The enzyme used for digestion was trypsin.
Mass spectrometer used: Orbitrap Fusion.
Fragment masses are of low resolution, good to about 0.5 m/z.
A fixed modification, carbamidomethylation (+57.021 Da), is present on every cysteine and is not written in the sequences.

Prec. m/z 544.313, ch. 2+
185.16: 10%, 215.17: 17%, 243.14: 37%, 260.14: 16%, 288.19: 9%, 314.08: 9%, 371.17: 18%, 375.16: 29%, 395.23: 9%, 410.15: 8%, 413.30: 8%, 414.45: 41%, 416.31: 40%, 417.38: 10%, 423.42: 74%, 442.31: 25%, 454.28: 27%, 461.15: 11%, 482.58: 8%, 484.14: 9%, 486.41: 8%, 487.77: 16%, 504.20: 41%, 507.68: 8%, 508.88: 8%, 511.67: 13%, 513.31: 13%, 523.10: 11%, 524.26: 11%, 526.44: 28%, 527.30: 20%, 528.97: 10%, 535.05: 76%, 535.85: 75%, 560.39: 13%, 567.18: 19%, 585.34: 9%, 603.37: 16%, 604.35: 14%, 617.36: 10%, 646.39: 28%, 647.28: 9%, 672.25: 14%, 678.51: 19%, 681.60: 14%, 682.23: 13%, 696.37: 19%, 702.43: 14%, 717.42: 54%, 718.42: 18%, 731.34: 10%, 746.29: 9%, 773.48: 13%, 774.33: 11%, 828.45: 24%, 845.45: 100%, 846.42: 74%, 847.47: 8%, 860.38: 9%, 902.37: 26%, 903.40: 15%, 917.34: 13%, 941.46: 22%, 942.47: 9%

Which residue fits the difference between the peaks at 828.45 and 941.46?
The gap is 113.01, which matches leucine or isoleucine (L/I), residue mass 113.08.

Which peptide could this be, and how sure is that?
LEQAVMGVIK (confidence 99%)

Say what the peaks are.
y8+ = 845.45, parent-H2O++ = 535.05, y8++ = 423.42, y7+ = 717.42, y4+ = 416.31, b2+ = 243.14, y6+ = 646.39, b4+ = 442.31, b8+ = 828.45, b9+ = 941.46, b3+ = 371.17, y7+ isotope = 718.42, a2+ = 215.17, y9++ = 487.77, y2+ = 260.14, b6+ = 672.25, y4+ isotope = 417.38, y6+ isotope = 647.28, b9+ isotope = 942.47

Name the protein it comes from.
Isopropylmalate dehydrogenase-like domain-containing protein (KP509_20G066100, A0A8T2SJX8), residues 352 to 361.